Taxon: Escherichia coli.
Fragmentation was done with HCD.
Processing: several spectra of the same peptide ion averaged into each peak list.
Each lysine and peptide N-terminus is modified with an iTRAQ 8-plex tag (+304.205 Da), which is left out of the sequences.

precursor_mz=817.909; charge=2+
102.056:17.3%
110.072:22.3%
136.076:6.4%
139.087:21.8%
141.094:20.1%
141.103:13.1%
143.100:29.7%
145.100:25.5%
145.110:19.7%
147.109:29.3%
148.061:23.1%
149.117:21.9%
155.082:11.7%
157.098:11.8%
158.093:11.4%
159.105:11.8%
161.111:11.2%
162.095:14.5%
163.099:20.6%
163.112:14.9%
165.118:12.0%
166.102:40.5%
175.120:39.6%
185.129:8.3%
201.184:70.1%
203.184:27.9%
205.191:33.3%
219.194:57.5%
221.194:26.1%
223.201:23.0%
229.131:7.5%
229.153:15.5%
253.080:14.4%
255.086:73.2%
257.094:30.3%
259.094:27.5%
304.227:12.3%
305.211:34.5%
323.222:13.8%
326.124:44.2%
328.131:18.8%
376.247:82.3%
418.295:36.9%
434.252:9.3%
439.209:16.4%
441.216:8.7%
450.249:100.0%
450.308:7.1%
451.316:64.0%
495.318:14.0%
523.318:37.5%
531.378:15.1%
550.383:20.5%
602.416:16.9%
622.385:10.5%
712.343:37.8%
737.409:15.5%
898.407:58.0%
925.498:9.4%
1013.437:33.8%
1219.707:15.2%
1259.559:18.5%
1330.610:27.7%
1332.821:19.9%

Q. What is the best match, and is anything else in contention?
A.
1. AFVN(+0.98)ADFDGFAR | confident, 99%

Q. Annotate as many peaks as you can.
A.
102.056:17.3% ?
110.072:22.3% ?
136.076:6.4% ?
139.087:21.8% ?
141.094:20.1% ?
141.103:13.1% ?
143.100:29.7% ?
145.100:25.5% ?
145.110:19.7% ?
147.109:29.3% ?
148.061:23.1% ?
149.117:21.9% ?
155.082:11.7% ?
157.098:11.8% ?
158.093:11.4% y1-17
159.105:11.8% ?
161.111:11.2% ?
162.095:14.5% ?
163.099:20.6% ?
163.112:14.9% ?
165.118:12.0% ?
166.102:40.5% ?
175.120:39.6% y1
185.129:8.3% ?
201.184:70.1% ?
203.184:27.9% ?
205.191:33.3% ?
219.194:57.5% ?
221.194:26.1% ?
223.201:23.0% ?
229.131:7.5% y2-17
229.153:15.5% ?
253.080:14.4% ?
255.086:73.2% ?
257.094:30.3% ?
259.094:27.5% ?
304.227:12.3% ?
305.211:34.5% cleaved tag
323.222:13.8% ?
326.124:44.2% ?
328.131:18.8% ?
376.247:82.3% b1
418.295:36.9% ?
434.252:9.3% ?
439.209:16.4% ?
441.216:8.7% ?
450.249:100.0% y4
450.308:7.1% ?
451.316:64.0% ?
495.318:14.0% a2
523.318:37.5% b2
531.378:15.1% ?
550.383:20.5% ?
602.416:16.9% ?
622.385:10.5% b3
712.343:37.8% y6
737.409:15.5% b4
898.407:58.0% y8
925.498:9.4% ?
1013.437:33.8% y9
1219.707:15.2% ?
1259.559:18.5% y11
1330.610:27.7% ?
1332.821:19.9% ?

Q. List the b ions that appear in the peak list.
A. b1, b2, b3 and b4.

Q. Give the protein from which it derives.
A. 2,3-bisphosphoglycerate-independent phosphoglycerate mutase (gpmI, P37689), residues 273 to 284.

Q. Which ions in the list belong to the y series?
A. y1, y4, y6, y8, y9 and y11.

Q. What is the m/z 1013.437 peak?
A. At m/z 1013.437 the ion is y9, which denotes the last 9 residues (NADFDGFAR), charge 1+.